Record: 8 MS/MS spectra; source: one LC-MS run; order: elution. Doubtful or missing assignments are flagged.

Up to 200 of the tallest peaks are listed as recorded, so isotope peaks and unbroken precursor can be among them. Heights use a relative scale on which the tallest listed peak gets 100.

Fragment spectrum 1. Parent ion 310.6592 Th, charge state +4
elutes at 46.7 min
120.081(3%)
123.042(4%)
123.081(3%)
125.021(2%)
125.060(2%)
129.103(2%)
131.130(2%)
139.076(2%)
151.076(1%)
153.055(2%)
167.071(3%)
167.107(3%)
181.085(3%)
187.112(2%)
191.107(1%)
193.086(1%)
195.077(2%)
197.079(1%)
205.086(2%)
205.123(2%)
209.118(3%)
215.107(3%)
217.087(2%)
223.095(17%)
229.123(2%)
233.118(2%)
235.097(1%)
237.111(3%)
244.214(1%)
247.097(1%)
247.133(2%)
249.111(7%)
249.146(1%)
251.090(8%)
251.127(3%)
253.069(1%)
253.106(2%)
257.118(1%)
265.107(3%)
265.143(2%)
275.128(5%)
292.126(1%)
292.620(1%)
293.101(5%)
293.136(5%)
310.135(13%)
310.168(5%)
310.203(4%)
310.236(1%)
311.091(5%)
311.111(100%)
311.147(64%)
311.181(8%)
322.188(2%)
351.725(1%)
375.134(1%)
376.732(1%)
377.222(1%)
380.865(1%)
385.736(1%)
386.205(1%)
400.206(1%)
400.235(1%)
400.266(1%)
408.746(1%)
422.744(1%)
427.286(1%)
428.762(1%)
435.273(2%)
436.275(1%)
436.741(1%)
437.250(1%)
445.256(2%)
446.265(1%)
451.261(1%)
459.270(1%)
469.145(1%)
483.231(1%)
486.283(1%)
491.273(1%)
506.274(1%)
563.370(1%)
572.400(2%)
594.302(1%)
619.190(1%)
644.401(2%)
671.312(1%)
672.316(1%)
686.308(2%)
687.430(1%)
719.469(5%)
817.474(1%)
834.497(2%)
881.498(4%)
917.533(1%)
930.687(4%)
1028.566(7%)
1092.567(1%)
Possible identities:
  EEM[Oxidation]DRKLRF 0.90
Monoisotopic mass: 1238.6078 Da | Mass error: -0.1 ppm | Backbone bonds with an ion: 6 of 8 | Observed mass: 1238.608 Da | Order not shown by the fragments: R8-F9
Annotation:
322.188,y2
435.273,y3
563.370,y4
719.469,y5
834.497,y6
491.273,y7^2
351.725,y5-17^2
817.474,y6-17
408.746,y6-18^2
917.533,y7-64
459.270,y7-64^2
1092.567,y8-18
120.081,imm. F
436.275,y3+i

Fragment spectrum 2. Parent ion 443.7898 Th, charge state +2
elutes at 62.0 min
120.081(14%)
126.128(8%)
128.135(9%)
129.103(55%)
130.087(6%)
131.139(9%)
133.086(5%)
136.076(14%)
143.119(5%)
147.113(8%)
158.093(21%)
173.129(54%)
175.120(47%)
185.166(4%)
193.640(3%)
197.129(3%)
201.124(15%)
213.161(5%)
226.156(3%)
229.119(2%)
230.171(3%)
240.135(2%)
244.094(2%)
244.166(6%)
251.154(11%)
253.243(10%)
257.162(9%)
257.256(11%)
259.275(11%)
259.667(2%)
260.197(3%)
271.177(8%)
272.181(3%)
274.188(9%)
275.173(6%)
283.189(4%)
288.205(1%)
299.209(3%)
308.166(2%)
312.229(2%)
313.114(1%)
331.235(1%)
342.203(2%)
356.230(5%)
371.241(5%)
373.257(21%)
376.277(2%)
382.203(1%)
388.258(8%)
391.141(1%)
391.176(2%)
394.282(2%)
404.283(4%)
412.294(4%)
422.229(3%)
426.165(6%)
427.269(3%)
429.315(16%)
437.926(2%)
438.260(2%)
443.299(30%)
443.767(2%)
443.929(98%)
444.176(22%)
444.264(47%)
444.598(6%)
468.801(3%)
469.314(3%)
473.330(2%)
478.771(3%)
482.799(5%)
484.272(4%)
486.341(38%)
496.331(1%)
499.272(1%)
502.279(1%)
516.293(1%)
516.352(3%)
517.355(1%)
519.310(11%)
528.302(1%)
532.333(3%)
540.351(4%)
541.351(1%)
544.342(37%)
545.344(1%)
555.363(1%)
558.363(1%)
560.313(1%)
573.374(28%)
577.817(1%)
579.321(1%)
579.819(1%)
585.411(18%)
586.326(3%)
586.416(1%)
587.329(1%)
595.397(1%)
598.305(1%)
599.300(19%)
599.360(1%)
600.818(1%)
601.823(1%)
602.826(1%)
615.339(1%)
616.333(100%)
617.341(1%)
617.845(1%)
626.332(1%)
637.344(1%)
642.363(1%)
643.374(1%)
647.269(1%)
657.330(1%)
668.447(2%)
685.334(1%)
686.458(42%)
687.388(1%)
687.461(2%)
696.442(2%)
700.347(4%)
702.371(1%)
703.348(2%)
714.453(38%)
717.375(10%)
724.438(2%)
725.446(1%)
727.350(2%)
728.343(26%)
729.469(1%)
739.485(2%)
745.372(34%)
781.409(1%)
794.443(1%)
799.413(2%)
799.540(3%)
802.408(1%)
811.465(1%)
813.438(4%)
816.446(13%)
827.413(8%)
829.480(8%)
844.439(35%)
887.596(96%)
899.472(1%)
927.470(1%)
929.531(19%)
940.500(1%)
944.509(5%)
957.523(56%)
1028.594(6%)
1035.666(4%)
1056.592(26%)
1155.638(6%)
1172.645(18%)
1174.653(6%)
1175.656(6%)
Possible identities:
  SLLGKIGAK 0.90
Monoisotopic mass: 885.5648 Da | Mass error: +0.3 ppm | Backbone bonds with an ion: 7 of 8 | Observed mass: 885.565 Da | Order not shown by the fragments: G7-A8
Annotation:
147.113,y1
275.173,y3
388.258,y4
516.352,y5
573.374,y6
686.458,y7
799.540,y8
201.124,b2
129.103,y1-18
130.087,y1-17
257.162,y3-18
173.129,a2
517.355,y5+i
687.461,y7+i

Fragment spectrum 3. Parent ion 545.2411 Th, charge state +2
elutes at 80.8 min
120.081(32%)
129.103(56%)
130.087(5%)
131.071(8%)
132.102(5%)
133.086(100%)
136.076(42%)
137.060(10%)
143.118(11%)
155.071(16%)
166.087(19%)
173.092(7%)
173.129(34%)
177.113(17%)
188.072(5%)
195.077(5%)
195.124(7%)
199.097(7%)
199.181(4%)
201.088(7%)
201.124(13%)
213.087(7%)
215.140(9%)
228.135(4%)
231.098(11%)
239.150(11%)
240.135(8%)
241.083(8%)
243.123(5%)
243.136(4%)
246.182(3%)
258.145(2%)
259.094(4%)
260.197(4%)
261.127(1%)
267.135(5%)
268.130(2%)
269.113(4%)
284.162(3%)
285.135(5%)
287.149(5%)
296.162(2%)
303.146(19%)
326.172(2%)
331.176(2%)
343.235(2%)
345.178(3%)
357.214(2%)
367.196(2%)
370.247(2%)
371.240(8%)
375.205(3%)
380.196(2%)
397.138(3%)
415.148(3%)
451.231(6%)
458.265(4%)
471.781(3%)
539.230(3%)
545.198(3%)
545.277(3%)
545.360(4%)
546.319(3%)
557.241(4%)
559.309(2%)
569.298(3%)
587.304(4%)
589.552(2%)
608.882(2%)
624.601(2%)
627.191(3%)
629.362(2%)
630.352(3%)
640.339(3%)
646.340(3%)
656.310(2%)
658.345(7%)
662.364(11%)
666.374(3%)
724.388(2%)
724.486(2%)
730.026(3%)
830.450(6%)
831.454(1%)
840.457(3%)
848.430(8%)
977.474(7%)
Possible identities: unassigned
Observed mass: 1088.468 Da

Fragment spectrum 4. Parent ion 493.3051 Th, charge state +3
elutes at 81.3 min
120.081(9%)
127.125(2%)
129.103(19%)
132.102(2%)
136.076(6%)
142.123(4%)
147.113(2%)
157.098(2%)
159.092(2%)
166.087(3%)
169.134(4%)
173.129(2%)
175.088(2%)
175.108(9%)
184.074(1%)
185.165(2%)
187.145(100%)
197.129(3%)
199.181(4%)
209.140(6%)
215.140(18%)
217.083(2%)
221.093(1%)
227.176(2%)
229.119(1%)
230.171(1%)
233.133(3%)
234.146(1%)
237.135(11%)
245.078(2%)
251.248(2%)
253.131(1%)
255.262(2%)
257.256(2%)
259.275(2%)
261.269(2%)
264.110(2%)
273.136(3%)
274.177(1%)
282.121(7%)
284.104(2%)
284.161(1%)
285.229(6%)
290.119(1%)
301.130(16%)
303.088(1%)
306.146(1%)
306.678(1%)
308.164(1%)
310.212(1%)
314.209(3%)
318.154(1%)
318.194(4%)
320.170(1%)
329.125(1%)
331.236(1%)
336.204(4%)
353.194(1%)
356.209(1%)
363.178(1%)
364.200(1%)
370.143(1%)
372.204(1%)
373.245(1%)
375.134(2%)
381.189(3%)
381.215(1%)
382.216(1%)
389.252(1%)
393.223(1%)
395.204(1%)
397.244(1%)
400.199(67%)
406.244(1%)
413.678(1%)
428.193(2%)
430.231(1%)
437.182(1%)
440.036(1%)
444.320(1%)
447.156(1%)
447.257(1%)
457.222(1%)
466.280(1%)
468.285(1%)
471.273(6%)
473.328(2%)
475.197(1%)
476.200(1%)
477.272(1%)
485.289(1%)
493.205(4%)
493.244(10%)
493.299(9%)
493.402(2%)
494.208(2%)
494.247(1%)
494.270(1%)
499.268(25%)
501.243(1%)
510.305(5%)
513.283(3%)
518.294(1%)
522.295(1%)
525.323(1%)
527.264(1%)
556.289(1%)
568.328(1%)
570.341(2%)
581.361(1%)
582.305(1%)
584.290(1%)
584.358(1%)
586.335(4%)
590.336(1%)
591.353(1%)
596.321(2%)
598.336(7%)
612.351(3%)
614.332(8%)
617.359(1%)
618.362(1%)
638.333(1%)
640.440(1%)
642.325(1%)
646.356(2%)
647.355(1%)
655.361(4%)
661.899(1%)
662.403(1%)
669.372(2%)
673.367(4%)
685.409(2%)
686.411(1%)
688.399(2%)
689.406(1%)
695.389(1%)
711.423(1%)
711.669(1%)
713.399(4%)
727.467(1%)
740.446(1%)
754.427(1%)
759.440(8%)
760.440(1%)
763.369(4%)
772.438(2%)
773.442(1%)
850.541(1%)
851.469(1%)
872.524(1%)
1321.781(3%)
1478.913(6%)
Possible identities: not identified
Observed mass: 1476.893 Da

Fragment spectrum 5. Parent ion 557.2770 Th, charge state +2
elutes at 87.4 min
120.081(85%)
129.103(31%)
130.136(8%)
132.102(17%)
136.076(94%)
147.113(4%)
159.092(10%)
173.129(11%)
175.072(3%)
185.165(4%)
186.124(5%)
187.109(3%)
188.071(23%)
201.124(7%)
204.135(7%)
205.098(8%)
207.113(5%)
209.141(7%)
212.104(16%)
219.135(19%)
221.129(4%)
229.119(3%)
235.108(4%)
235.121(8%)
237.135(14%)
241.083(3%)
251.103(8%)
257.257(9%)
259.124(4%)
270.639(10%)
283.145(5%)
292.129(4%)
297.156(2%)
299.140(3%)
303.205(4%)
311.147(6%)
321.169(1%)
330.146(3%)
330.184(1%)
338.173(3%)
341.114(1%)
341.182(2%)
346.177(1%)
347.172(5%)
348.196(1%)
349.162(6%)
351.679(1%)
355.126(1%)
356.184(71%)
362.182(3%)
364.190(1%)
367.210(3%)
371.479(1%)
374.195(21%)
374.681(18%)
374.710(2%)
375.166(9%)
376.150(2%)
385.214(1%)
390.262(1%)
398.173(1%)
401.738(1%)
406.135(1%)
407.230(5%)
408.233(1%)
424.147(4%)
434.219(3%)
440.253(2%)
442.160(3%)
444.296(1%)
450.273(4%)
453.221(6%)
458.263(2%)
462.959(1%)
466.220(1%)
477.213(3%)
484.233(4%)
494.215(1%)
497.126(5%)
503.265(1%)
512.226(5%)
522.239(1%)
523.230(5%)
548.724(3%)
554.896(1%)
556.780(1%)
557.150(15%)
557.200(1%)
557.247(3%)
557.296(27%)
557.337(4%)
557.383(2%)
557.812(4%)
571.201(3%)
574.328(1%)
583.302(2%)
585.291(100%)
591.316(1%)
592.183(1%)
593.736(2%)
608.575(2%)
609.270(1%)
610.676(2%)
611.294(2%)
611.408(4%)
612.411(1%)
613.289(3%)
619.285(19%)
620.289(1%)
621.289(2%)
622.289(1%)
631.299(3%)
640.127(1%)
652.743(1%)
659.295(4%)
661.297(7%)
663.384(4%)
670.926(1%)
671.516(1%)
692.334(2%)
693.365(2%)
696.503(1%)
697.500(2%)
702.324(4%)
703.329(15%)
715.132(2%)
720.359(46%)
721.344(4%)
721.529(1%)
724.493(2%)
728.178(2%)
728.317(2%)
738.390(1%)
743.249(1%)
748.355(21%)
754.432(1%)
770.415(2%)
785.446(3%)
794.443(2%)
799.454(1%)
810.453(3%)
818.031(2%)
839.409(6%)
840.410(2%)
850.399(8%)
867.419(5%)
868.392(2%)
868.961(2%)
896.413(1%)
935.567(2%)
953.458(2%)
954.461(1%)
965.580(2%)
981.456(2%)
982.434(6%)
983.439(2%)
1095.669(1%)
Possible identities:
  HVHPNYFSL 0.90
Monoisotopic mass: 1112.5403 Da | Mass error: -0.8 ppm | Backbone bonds with an ion: 6 of 8 | Observed mass: 1112.539 Da | Order not shown by the fragments: H1-V2, P4-N5
Annotation:
132.102,y1
219.135,y2
237.135,b2
374.195,b3
585.291,b5
748.355,b6
374.681,b6^2
201.124,y2-18
348.196,y3-18
356.184,b3-18
209.141,a2
557.296,a5
720.359,a6
207.113,internal-FS-28
212.104,internal-PN
235.108,internal-FS
235.121,internal-HP
349.162,internal-HPN
375.166,internal-PNY
398.173,internal-YFS
512.226,internal-HPNY
522.239,internal-PNYF
609.270,internal-PNYFS
120.081,imm. F
136.076,imm. Y

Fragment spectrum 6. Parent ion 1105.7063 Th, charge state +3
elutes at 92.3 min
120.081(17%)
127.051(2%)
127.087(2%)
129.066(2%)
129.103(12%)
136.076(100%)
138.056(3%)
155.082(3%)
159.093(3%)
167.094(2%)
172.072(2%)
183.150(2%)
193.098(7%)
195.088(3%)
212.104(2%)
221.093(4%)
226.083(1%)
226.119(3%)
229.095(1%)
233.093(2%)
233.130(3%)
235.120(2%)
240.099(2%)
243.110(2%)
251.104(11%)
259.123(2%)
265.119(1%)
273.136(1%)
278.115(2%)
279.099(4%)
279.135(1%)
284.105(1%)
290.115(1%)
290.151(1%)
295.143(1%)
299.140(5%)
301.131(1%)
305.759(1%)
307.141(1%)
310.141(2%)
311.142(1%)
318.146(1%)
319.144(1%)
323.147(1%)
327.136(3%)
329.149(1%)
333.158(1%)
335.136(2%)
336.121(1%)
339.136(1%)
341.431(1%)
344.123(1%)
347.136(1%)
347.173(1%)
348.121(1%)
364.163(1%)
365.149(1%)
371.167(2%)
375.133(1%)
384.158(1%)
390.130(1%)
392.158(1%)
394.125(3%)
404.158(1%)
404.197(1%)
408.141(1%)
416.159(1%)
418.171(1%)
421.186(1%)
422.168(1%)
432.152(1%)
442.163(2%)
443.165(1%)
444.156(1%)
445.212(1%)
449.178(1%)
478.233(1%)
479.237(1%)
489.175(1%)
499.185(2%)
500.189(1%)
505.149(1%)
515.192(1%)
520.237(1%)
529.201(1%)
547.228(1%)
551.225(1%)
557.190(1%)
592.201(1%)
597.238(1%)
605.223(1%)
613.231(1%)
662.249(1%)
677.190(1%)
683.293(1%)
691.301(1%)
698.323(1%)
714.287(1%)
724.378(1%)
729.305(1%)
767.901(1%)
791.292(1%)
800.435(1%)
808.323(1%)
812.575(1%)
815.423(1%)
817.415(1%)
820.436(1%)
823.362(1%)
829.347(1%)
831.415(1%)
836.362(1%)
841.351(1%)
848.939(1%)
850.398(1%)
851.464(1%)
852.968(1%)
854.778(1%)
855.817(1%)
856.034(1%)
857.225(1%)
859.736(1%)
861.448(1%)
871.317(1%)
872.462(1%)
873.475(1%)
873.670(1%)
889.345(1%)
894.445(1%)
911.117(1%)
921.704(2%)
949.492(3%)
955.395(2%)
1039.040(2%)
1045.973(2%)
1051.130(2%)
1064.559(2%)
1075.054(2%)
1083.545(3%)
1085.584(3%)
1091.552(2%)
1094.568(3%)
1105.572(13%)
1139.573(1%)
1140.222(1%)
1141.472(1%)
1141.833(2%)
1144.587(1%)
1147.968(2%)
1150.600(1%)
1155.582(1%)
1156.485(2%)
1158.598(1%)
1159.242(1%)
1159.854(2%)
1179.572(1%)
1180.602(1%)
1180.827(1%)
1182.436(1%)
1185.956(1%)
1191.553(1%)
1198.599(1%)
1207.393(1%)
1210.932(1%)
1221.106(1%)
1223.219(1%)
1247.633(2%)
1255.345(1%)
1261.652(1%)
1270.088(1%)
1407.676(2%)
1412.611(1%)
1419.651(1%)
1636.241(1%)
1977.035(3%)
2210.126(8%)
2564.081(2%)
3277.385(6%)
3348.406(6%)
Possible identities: unidentified
Observed mass: 3314.097 Da

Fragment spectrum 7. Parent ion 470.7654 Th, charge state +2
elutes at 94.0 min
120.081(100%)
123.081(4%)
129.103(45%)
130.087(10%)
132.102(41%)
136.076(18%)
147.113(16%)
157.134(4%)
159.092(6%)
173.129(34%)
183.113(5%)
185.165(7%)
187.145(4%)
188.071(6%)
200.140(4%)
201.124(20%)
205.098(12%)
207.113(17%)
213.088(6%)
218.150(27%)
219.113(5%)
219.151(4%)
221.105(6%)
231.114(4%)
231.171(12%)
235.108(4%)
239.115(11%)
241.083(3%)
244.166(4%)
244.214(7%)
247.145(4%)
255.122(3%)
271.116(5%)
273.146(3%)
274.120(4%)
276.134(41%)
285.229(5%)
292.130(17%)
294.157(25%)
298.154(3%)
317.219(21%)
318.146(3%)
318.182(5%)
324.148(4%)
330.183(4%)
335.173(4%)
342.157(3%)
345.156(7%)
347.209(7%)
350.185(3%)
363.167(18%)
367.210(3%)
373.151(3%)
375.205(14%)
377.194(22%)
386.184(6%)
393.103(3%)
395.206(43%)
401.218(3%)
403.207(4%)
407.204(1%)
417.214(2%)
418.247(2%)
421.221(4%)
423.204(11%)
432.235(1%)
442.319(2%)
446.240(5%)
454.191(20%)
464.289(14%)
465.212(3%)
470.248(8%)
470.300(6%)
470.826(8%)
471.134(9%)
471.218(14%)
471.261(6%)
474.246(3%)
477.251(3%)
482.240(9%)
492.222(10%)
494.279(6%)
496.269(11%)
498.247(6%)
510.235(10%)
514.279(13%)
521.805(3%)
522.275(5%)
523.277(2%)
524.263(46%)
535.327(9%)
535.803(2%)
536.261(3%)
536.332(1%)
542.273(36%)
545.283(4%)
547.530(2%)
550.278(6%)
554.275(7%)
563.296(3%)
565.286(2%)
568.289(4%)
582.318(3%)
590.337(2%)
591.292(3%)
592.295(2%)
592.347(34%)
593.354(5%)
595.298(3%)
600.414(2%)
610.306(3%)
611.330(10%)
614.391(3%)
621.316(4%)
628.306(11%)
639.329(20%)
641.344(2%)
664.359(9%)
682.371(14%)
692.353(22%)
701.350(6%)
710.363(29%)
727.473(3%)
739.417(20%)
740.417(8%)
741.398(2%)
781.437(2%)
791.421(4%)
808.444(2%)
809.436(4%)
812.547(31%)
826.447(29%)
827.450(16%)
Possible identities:
  GVHTFPAVL 0.95
Monoisotopic mass: 939.5178 Da | Mass error: -1.7 ppm | Backbone bonds with an ion: 6 of 8 | Observed mass: 939.516 Da | Order not shown by the fragments: G1-H3
Annotation:
132.102,y1
231.171,y2
294.157,b3
395.206,b4
542.273,b5
639.329,b6
710.363,b7
809.436,b8
377.194,b4-18
524.263,b5-18
621.316,b6-18
692.353,b7-18
791.421,b8-18
129.103,a2
367.210,a4
514.279,a5
611.330,a6
682.371,a7
781.437,a8
386.184,internal-HTF
417.214,internal-TFPA
120.081,imm. F

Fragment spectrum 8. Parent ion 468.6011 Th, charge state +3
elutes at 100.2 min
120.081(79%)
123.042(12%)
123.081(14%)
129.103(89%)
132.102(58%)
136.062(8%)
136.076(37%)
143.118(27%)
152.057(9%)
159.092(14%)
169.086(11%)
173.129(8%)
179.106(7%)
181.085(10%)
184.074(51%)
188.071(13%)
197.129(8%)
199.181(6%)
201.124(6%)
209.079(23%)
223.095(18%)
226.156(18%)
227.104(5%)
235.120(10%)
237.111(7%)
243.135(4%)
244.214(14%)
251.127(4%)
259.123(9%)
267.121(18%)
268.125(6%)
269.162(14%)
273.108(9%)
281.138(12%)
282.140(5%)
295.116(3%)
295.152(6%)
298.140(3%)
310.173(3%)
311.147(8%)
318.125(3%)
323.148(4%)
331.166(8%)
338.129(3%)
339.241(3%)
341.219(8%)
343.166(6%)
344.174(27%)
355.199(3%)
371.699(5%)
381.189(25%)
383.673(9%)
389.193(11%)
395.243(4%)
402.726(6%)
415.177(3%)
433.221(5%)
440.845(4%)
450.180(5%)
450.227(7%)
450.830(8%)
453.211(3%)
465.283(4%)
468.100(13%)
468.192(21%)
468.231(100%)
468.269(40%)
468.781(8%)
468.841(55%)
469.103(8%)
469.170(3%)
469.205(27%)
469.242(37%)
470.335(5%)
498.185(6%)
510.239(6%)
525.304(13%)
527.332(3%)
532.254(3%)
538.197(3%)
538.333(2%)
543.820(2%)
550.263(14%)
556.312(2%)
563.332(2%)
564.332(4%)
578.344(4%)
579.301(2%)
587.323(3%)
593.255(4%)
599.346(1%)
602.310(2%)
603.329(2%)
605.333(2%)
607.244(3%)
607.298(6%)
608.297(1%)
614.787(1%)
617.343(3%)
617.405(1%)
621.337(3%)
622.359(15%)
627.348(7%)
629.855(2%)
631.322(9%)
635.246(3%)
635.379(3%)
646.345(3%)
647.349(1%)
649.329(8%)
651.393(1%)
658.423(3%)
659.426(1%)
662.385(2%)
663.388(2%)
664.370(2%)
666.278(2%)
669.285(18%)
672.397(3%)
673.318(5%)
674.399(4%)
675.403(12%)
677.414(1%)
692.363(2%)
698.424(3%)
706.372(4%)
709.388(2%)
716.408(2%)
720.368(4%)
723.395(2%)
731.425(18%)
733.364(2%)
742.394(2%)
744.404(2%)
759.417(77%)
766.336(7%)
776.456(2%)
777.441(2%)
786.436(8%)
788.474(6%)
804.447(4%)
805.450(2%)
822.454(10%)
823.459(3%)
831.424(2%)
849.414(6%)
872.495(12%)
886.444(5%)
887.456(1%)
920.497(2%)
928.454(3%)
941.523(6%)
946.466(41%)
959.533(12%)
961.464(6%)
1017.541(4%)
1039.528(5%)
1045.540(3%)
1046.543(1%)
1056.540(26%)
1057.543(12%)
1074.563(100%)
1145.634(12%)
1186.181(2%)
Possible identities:
  KPEGLPHISDVVL 0.99
Monoisotopic mass: 1402.7820 Da | Mass error: -0.4 ppm | Backbone bonds with an ion: 10 of 12 | Observed mass: 1402.781 Da | Order not shown by the fragments: K1-P2, G4-L5
Annotation:
132.102,y1
226.156,b2
355.199,b3
525.304,b5
622.359,b6
759.417,b7
872.495,b8
959.533,b9
1074.563,b10
587.323,b11^2
605.333,b6-17
742.394,b7-17
371.699,b7-17^2
941.523,b9-18
731.425,a7
453.211,internal-HISD
550.263,internal-PHISD
631.322,internal-PEGLPH
649.329,internal-PHISDV

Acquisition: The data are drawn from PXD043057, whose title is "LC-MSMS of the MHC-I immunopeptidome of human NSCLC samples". Sample: Homo sapiens. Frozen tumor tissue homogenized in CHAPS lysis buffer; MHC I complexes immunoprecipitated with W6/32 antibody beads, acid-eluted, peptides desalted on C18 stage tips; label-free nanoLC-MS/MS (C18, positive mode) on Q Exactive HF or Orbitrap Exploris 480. Experimental condition: material: lung tumor tissue; clinical group: non-small cell lung carcinoma; extract: MHC class I immunoprecipitation (W6/32), eluted peptides. Peptides analyzed as is, no protease digest.